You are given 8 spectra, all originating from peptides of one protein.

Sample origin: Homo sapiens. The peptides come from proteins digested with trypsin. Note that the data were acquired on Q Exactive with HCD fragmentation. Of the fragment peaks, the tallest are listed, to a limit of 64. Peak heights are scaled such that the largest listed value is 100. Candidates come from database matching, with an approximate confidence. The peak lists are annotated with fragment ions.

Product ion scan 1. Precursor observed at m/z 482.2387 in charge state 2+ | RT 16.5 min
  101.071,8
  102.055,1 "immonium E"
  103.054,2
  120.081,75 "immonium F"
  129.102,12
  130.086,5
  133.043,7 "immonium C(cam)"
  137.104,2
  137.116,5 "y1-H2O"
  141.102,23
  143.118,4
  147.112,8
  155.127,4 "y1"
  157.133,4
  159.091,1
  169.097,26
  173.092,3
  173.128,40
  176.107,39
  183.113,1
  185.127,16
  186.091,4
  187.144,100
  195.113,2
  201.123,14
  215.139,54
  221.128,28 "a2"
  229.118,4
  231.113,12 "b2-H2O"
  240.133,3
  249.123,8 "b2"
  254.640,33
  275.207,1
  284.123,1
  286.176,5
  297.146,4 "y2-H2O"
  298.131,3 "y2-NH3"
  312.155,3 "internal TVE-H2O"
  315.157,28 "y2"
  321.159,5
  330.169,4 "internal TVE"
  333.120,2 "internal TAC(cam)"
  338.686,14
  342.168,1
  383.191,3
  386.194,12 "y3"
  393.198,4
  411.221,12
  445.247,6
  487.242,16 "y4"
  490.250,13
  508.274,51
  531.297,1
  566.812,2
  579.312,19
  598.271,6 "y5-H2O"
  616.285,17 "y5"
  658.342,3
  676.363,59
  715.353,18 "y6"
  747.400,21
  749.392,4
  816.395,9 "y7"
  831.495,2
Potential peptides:
  FTVETAC(cam)K(+8)	confident

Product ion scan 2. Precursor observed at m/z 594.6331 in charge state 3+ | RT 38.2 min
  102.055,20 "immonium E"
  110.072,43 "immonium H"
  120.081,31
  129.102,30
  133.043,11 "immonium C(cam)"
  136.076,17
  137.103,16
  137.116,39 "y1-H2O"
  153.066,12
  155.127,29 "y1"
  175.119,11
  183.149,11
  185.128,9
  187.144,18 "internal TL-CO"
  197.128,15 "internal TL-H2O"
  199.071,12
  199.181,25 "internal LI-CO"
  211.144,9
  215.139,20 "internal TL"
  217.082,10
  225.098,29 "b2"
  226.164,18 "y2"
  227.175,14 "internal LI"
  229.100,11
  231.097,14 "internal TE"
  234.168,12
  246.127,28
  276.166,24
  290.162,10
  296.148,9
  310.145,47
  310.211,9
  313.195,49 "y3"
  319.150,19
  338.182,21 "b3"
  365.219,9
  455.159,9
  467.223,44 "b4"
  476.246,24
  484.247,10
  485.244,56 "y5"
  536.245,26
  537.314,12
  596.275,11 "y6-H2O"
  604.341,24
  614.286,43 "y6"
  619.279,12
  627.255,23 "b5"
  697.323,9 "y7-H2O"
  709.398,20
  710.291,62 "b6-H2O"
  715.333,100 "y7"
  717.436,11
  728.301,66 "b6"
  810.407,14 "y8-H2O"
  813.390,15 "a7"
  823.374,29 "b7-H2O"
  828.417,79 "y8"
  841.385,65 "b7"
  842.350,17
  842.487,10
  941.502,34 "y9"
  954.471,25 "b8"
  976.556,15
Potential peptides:
  HSLEC(cam)TLILTEGDSAK(+8)	confident

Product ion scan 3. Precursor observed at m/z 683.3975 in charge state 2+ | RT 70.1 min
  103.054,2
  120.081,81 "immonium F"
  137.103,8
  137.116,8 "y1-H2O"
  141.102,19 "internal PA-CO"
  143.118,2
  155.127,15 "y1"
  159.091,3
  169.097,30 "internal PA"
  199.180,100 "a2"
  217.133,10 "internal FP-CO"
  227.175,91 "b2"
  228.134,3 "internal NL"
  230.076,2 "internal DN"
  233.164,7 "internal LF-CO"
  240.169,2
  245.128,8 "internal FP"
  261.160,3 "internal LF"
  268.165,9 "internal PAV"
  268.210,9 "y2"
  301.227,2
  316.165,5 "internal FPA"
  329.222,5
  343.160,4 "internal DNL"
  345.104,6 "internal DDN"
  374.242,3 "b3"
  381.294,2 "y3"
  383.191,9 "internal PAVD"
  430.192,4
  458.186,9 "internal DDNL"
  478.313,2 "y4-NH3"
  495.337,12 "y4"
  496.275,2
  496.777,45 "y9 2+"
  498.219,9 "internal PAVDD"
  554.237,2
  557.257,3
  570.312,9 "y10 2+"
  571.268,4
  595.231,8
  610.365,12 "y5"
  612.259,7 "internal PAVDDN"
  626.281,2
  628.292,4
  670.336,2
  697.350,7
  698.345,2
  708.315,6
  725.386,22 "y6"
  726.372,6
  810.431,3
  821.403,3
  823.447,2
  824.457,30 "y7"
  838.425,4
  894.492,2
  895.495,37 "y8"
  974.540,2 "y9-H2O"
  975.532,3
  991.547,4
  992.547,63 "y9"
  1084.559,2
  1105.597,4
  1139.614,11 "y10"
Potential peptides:
  LLFPAVDDNLLK(+8)	confident

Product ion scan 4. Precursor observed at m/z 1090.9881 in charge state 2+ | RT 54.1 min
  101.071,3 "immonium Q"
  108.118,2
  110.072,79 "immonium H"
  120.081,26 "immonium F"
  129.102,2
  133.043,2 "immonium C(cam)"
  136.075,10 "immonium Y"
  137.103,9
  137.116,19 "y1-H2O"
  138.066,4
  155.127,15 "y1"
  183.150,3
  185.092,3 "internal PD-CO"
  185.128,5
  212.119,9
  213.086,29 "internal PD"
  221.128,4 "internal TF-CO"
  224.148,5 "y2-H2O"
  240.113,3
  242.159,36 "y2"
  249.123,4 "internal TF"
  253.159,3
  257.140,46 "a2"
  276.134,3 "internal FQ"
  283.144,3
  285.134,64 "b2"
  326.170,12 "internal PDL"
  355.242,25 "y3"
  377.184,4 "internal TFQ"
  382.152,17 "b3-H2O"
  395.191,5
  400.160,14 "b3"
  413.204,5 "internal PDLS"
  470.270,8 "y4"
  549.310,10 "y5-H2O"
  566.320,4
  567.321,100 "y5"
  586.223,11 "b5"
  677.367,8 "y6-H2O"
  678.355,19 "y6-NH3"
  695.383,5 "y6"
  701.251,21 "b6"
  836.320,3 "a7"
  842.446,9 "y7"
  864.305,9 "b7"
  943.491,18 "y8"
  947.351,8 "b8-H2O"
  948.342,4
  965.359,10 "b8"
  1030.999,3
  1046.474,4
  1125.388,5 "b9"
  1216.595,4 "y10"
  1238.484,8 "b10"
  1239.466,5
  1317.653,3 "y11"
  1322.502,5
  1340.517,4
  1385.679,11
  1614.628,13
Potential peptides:
  HFDGEDYTC(cam)ITFQPDLSK(+8)	confident

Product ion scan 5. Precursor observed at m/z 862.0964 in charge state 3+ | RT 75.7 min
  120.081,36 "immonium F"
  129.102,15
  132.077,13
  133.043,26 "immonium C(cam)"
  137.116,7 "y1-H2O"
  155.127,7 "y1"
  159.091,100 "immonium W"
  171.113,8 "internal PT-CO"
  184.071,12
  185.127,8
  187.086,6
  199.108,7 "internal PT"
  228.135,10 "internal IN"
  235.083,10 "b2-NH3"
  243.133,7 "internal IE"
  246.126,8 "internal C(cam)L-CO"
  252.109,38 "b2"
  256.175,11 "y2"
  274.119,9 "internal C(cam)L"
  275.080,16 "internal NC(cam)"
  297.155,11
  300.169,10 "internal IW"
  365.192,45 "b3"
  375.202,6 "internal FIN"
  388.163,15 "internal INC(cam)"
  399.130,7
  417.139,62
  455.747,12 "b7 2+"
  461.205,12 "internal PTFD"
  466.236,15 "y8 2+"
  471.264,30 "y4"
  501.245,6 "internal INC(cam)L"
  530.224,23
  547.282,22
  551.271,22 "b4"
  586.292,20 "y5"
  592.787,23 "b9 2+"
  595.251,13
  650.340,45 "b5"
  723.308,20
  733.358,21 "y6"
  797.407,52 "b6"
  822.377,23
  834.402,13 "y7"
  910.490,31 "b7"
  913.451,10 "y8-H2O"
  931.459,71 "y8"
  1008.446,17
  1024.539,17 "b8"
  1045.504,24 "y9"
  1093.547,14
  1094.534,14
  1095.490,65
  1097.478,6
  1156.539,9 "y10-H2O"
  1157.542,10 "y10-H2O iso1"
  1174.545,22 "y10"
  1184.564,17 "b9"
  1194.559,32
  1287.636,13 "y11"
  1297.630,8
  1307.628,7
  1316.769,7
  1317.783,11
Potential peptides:
  NHIWVFINC(cam)LIENPTFDSQTK(+8)	confident

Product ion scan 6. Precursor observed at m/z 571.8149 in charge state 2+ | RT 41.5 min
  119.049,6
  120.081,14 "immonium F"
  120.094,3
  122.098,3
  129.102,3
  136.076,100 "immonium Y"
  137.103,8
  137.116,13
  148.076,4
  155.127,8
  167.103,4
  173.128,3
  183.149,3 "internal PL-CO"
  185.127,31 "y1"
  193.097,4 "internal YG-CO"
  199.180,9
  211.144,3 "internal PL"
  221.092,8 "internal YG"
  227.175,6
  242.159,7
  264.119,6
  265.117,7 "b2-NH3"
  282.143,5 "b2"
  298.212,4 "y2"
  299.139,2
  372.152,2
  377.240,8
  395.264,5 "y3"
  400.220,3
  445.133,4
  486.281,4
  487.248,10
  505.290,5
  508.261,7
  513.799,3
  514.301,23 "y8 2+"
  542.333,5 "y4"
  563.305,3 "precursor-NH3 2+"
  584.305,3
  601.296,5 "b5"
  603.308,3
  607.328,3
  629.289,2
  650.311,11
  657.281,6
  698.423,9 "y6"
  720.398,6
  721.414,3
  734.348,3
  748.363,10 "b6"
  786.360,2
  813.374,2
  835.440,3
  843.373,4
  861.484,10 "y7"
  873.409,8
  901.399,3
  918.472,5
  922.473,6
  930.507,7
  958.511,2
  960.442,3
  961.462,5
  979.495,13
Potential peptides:
  DR(+10)YGVFPLR(+10)	confident

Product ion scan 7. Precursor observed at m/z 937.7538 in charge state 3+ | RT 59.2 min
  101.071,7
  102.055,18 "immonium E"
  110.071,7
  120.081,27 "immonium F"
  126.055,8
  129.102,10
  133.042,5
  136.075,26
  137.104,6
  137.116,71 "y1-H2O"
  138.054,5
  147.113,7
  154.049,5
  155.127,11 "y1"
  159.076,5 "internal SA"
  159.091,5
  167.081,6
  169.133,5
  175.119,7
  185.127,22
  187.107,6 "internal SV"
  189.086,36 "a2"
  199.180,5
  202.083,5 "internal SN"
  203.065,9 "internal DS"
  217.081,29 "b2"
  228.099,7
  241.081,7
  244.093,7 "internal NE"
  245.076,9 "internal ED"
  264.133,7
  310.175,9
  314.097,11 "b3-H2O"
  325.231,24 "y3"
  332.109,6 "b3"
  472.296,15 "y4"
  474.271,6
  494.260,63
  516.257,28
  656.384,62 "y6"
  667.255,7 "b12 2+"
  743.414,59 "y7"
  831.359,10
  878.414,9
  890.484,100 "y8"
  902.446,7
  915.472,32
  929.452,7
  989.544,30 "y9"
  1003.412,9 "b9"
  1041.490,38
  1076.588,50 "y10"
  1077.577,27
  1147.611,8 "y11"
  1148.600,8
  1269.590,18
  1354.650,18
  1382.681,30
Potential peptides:
  SEDDSAK(+8)FDSNEEDSASVFSPSFGLK(+8)	confident

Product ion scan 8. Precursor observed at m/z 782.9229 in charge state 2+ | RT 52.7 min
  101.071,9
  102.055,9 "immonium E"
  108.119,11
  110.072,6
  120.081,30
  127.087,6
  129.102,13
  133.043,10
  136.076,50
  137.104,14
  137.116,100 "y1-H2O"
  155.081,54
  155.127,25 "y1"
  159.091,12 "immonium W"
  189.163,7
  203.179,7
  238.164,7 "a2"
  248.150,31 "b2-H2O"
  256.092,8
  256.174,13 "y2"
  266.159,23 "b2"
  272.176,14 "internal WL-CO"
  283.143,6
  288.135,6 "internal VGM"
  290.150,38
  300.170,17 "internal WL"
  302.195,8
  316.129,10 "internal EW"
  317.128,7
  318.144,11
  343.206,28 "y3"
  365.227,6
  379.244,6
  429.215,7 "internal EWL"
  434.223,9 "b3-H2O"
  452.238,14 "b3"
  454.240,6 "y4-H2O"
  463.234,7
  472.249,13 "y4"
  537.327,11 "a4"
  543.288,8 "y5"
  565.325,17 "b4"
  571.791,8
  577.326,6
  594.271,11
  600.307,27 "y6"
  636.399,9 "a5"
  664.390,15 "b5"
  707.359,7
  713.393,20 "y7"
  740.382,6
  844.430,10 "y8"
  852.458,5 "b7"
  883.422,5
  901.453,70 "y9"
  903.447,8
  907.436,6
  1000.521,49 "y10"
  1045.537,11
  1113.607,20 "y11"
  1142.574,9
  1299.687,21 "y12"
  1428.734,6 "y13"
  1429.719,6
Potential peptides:
  K(+8)EWLVGMLGAESTK(+8)	confident

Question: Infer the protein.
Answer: DNA topoisomerase 2-beta (TOP2B, Q02880).